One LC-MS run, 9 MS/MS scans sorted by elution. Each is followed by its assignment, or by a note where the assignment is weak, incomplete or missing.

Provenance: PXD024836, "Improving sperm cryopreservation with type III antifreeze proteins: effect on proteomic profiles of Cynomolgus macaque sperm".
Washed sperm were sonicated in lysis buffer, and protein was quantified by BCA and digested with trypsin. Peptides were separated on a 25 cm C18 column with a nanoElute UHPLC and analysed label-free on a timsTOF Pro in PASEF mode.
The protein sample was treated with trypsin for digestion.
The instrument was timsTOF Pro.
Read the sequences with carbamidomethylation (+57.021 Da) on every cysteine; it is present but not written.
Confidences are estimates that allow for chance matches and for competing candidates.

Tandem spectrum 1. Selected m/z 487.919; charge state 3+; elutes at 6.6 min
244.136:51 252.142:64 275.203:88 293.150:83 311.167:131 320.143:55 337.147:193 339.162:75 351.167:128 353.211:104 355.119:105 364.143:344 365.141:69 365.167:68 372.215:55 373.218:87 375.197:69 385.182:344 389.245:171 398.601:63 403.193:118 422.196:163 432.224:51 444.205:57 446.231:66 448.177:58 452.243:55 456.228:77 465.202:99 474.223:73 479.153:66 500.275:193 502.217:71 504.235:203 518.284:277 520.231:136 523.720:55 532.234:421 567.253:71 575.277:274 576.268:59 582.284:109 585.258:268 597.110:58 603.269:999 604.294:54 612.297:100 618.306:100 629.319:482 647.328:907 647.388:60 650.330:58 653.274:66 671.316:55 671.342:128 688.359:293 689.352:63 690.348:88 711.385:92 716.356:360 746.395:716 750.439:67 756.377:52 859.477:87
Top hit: [Glu->pyro-Glu]-EKYEAIVEENKK (confidence 0.70); or something else (confidence 0.30)
Explained peaks:
275.203,y2+
364.143,YEA internal
375.197,a3+
385.182,b3-H2O+
389.245,y3+
403.193,b3+
500.275,y4-H2O+
504.235,a4+
518.284,y4+
532.234,b4+
575.277,a5+
585.258,b5-H2O+
603.269,b5+
629.319,y5-H2O+
647.328,y5+
688.359,a6+
716.356,b6+
746.395,y6+
859.477,y7+

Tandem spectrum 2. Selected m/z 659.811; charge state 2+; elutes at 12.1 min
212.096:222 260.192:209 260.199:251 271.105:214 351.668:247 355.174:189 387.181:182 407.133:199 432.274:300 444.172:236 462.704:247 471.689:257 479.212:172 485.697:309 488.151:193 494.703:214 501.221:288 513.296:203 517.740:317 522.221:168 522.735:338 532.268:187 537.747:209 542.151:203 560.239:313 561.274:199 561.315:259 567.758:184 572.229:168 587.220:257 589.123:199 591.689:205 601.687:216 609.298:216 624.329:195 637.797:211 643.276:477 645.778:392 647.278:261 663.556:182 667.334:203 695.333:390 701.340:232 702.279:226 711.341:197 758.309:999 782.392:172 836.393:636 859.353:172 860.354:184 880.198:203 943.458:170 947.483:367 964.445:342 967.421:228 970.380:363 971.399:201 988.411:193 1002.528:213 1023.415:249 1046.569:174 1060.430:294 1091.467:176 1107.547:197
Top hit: QT[Dehydrated]CTVADETAIK (confidence 0.80); or something else (confidence 0.20)
Explained peaks:
260.199,y2+
432.274,y4+
561.315,y5+
643.276,b6+
758.309,b7+
947.483,y9+
970.380,b9-H2O+
988.411,b9+
1107.547,y10+

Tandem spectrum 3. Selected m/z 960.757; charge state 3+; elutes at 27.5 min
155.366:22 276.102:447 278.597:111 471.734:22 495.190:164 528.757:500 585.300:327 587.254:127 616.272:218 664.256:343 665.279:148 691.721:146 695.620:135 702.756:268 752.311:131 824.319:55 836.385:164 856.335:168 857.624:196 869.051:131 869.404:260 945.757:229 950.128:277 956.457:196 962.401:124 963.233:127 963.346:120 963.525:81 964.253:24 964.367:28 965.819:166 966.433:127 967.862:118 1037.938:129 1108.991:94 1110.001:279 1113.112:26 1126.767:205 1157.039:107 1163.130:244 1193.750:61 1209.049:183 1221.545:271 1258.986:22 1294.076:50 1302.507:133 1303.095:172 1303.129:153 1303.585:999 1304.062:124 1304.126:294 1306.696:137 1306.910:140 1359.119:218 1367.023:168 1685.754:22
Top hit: RPSLASGHSYLPSSACYHSASPQYPC (confidence 0.70); or something else (confidence 0.30)
Explained peaks:
276.102,y2+
528.757,b10++
585.300,b11++
664.256,y5+
836.385,b16++
856.335,y15++
1037.938,y18++
1108.991,b21++
1221.545,b23++
1294.076,b24-H2O++
1303.095,b24++

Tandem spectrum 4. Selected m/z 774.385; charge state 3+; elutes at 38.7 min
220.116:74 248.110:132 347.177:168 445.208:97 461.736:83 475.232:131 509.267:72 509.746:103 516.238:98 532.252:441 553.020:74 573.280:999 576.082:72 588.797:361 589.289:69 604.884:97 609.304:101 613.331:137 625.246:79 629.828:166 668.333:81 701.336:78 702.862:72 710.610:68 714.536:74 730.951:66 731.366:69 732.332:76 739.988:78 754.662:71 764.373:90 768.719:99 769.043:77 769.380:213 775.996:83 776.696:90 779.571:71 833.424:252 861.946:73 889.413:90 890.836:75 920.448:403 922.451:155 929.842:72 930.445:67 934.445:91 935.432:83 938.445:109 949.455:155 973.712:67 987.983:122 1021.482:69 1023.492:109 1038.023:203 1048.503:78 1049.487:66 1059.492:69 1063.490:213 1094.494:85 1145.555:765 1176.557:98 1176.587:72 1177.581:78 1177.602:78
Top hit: RSSGSGWHLERMTLMNTLNK picked at isotope +3 (confidence 0.35); or EFLAKEESQIPVDEVFFHR picked at isotope +1 (confidence 0.25); or something else (confidence 0.40)
Explained peaks (top candidate):
475.232,b5+
532.252,b6+
922.451,b16++
1038.023,y18++
1048.503,y9-NH3+

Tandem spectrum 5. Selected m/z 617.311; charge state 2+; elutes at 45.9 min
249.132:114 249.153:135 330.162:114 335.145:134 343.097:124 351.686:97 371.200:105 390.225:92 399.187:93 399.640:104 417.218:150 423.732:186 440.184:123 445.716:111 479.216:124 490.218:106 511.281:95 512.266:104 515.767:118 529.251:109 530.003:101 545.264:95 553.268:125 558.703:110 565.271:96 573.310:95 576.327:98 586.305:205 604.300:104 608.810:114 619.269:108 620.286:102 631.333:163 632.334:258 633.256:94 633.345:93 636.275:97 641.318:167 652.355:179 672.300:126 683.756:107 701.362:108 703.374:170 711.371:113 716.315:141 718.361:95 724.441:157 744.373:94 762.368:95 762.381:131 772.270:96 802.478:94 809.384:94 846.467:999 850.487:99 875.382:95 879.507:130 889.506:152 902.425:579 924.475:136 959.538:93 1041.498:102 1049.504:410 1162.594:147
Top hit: ALFGT[Dehydrated]MVEEVR (confidence 0.85); or something else (confidence 0.15)
Explained peaks:
608.810,prec-NH3++
631.333,y5+
744.373,y6-H2O+
762.381,y6+
902.425,y8+
1041.498,b10-H2O+
1049.504,y9+
1162.594,y10+

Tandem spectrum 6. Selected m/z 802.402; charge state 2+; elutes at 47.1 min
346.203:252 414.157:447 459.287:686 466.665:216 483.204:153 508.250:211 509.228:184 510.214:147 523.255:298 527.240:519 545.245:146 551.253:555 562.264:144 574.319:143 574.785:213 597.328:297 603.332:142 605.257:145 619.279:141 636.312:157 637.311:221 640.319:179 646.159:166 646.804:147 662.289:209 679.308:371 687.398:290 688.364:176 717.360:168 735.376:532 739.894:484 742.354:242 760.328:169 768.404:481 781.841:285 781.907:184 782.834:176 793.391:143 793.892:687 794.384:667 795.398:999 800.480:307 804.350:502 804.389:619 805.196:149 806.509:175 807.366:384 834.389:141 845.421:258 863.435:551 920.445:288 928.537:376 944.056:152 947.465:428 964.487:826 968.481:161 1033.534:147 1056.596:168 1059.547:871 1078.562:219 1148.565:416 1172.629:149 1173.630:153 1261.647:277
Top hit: DNTTLLT[Dehydrated]QVQTTMR (confidence 0.10); or DNT[Dehydrated]TLLTQVQTTMR (confidence 0.05); or DNTT[Dehydrated]LLTQVQTTMR (confidence 0.05); or D[Dehydrated]NTTLLTQVQTTMR (confidence 0.05); or something else (confidence 0.75)
Explained peaks (top candidate):
414.157,b4-H2O+
508.250,y4+
527.240,b5-H2O+
545.245,b5+
619.279,y5-NH3+
636.312,y5+
640.319,b6-H2O+
717.360,y6-H2O+
735.376,y6+
793.391,prec-H2O++
793.892,prec-NH3++
845.421,y7-H2O+
863.435,y7+
968.481,b9+
1059.547,y9+
1078.562,b10-H2O+
1172.629,y10+
1173.630,y10+ M+1

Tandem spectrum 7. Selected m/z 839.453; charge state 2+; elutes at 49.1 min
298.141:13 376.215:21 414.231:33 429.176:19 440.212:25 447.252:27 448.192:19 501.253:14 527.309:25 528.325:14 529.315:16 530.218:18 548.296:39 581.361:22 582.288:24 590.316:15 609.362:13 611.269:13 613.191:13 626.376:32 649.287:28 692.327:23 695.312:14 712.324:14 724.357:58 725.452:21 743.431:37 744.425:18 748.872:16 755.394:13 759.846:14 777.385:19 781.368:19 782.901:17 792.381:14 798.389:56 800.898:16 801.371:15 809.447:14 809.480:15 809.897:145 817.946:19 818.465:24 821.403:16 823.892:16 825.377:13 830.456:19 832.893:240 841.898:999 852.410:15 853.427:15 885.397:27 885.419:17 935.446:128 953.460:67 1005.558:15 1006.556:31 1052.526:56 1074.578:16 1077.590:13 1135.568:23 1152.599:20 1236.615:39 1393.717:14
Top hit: IK[Carbamyl]ELVVTQLGYDTR (confidence 0.85); or [Carbamyl]-IKELVVTQLGYDTR (confidence 0.05)
Explained peaks (top candidate):
414.231,b3+
527.309,b4+
609.362,b5-NH3+
611.269,y5+
626.376,b5+
724.357,y6+
725.452,b6+
782.901,y13++
809.480,b7-NH3+
830.456,prec-H2O++
852.410,y7+
935.446,y8-H2O+
953.460,y8+
1052.526,y9+
1393.717,y12+

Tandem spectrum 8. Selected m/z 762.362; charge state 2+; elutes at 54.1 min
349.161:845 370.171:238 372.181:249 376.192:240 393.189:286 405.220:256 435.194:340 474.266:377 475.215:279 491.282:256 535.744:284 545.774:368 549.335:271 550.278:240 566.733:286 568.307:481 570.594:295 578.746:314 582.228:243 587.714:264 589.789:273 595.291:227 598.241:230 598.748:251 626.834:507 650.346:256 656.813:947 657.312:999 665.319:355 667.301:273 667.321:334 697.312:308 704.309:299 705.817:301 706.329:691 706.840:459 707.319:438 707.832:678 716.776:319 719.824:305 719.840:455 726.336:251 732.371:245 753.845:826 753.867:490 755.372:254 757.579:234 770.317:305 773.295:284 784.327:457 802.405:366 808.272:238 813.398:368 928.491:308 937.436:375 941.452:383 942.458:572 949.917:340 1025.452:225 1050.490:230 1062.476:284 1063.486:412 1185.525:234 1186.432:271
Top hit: PNHLMETLYSYR (confidence 0.45); or something else (confidence 0.55)
Explained peaks:
349.161,b3+
393.189,y6-NH3++
656.813,y10++
657.312,y10++ M+1
704.309,b6-H2O+
753.867,prec-NH3++
802.405,y6+
1062.476,y8+

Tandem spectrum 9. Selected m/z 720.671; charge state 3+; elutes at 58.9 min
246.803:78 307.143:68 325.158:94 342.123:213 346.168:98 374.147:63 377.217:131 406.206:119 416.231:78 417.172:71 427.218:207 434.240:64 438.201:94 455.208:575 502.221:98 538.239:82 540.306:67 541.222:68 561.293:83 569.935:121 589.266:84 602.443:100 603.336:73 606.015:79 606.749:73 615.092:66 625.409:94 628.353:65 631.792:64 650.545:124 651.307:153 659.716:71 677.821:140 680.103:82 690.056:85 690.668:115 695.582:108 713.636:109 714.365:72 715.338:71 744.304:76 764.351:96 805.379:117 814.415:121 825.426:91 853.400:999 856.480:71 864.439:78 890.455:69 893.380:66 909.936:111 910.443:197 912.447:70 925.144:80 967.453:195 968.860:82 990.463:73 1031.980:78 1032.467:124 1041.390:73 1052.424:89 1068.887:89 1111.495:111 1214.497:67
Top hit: PEDIEKLSDVSTGYAQDHR (confidence 0.70); or something else (confidence 0.30)
Explained peaks:
342.123,b3+
455.208,b4+
825.426,b7+
853.400,y15++
909.936,y16++
910.443,y16++ M+1
912.447,b8+
967.453,y17++
1031.980,y18++